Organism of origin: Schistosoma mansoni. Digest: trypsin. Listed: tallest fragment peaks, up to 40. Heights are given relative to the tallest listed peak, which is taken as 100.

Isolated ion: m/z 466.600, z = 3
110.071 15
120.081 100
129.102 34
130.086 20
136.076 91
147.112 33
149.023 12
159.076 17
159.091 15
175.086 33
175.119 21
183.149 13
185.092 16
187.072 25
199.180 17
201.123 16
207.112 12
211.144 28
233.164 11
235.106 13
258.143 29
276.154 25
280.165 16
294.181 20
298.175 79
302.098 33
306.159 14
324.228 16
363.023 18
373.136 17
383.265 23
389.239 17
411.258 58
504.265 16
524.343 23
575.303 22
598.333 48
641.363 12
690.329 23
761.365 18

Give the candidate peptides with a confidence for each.
SPLIILADADIEK (99%)

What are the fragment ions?
129.102: y1-H2O | 130.086: y1-NH3 | 147.112: y1 | 185.092: b2 | 258.143: y2-H2O | 276.154: y2 | 280.165: b3-H2O | 298.175: b3 | 302.098: internal DAD | 324.228: internal PLI | 373.136: internal ADAD | 383.265: a4 | 389.239: y3 | 411.258: b4 | 504.265: y4 | 524.343: b5 | 575.303: y5 | 690.329: y6 | 761.365: y7

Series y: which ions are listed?
y1, y2, y3, y4, y5, y6 and y7.

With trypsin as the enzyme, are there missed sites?
No.